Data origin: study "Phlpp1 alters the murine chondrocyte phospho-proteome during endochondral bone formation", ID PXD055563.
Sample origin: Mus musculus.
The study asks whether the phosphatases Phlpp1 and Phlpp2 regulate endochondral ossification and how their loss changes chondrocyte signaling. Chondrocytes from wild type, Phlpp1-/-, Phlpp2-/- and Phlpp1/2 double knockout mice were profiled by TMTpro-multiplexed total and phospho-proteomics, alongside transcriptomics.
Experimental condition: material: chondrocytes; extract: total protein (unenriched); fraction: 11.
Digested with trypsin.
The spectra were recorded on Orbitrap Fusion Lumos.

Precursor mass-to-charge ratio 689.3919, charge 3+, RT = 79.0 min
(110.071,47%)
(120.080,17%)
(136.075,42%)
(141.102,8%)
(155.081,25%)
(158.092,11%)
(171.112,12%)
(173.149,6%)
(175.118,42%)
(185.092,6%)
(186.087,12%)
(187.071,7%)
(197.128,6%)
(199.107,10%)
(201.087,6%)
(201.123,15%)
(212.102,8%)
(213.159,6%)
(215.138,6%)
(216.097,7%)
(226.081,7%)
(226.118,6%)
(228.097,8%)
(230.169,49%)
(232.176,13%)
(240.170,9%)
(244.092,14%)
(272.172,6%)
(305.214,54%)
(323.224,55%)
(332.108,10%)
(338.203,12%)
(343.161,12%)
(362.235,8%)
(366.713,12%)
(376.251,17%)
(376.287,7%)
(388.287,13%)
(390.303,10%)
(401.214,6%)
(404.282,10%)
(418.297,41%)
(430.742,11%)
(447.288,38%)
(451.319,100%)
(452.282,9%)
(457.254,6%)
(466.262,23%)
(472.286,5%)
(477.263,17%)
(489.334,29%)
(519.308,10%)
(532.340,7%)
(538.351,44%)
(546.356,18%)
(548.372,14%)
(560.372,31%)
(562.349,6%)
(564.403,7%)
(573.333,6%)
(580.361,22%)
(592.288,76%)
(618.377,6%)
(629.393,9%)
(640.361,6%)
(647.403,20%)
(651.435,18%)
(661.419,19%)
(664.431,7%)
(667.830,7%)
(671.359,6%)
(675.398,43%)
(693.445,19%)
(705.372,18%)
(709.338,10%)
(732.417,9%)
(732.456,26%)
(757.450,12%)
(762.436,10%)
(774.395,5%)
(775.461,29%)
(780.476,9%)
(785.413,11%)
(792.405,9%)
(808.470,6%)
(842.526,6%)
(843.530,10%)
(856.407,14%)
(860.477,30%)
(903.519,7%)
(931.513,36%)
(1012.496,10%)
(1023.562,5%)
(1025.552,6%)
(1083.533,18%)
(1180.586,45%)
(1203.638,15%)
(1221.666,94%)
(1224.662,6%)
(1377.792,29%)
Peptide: (+304.21)-LAADGQAAQEAWVK(+304.21), 90%
Chemical formula: C80[13C]14H150N20[15N]4O27
Theoretical neutral mass: 2065.1453 Da
Mass error: +4.1 ppm
Intensity explained: 23%
Bonds covered: 8 of 13
Termini: one end was not made by the enzyme
Order not shown by the fragments: A8-V13
Explained peaks:
305.214: intact tag
390.303: a1+
418.297: b1+
451.319: y1+
489.334: b2+
560.372: b3+
647.403: a4+
675.398: b4+
732.417: b5+
860.477: b6+
903.519: a7+
931.513: b7+